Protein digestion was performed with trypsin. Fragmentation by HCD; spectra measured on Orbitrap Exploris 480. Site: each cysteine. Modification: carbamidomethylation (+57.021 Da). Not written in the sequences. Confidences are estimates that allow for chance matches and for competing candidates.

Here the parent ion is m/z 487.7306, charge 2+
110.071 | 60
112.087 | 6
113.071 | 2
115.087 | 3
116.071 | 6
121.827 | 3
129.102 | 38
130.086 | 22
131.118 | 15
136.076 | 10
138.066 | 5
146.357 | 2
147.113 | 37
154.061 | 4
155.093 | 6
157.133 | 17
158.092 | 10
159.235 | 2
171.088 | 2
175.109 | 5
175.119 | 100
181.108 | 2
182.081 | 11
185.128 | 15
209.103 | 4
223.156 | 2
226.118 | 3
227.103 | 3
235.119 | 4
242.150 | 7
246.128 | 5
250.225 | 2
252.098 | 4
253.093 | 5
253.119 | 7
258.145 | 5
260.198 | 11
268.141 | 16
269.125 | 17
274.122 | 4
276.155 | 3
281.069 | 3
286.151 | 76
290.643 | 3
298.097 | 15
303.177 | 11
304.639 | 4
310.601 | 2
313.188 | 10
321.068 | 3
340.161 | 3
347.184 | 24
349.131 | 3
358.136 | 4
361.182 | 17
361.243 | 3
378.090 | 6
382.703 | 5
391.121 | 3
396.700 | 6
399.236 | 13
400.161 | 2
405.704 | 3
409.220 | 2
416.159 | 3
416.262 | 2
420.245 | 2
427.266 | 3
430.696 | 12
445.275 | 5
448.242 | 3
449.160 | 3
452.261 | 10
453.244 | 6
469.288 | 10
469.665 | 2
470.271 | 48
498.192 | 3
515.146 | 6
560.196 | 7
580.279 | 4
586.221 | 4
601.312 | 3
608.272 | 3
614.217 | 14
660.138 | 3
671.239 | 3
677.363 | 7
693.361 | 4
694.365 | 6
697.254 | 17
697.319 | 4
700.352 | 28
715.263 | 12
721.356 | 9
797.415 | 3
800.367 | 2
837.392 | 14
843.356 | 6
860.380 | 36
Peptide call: HCCGVTIK
Certainty: 99%
Alternative assignments: none found
Formula: C39H67N13O12S2 | Theoretical neutral mass: 973.4474 Da | Intensity explained: 27% | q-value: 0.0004 | Cleavage: one end was not made by the enzyme | Order not shown by the fragments: C3-G4
Matched peaks:
| m/z | ion |
|---|---|
| 147.11 | y1 |
| 260.20 | y2 |
| 361.24 | y3 |
| 677.36 | y6 |
| 837.39 | y7 |
| 298.10 | b2 |
| 515.15 | b4 |
| 614.22 | b5 |
| 715.26 | b6 |
| 358.14 | b6++ |
| 129.10 | y1-H2O |
| 130.09 | y1-NH3 |
| 697.25 | b6-H2O |
| 349.13 | b6-H2O++ |
| 586.22 | a5 |
| 258.15 | int. GVT |
| 378.09 | int. CCG |
| 110.07 | Imm-H |